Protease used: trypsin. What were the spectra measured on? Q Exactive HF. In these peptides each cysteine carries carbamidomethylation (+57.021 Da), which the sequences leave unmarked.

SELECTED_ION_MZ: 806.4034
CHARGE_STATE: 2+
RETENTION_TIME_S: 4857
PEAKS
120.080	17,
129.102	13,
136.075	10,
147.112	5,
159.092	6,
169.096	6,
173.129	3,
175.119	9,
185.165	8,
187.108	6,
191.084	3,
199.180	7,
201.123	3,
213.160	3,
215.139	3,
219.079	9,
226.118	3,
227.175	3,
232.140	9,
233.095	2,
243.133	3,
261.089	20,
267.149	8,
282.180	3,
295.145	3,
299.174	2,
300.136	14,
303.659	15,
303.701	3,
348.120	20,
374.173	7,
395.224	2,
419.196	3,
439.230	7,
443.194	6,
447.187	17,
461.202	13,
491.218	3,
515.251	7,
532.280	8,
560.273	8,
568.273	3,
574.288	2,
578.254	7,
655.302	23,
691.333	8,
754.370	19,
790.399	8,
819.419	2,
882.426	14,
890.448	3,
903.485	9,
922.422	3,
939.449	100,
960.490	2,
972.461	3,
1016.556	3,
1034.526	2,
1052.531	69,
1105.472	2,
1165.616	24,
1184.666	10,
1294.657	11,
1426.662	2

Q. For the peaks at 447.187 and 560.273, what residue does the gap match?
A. The distance between the peaks is 113.086, which fits the residue mass of leucine or isoleucine (L/I), 113.084.

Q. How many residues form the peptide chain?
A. A total of 14 residues.

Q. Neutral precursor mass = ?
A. 1610.792 Da, the result of (m/z minus 1.00728) times 2.

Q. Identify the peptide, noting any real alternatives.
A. VSMEILGQVSETYR
Probability correct: 99%

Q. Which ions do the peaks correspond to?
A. y1+ at 175.119; y3+ at 439.230; y4+ at 568.273; y5+ at 655.302; y6+ at 754.370; y7+ at 882.426; y8+ at 939.449; y9+ at 1052.531; y10+ at 1165.616; y11+ at 1294.657; b2+ at 187.108; b4+ at 447.187; b5+ at 560.273; y8-NH3+ at 922.422; y9-H2O+ at 1034.526; b2-H2O+ at 169.096; b3-H2O+ at 300.136; a4+ at 419.196; a5+ at 532.280; internal SM-CO at 191.084; internal IL-CO at 199.180; internal EI-CO at 215.139; internal SM at 219.079; internal IL at 227.175; internal ME-CO at 233.095; internal EI at 243.133; internal ME at 261.089; internal SME at 348.120; internal MEI at 374.173; internal SMEI at 461.202; imm Y at 136.075

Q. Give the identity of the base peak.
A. The peak at m/z 939.449 is assigned to y8+, which represents the last 8 residues (GQVSETYR), charge 1+.

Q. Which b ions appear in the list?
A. b2, b4 and b5.

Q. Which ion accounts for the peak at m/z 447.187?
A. For m/z 447.187, the assignment is b4+: the first 4 residues (VSME), charge 1+.

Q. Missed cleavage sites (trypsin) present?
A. No.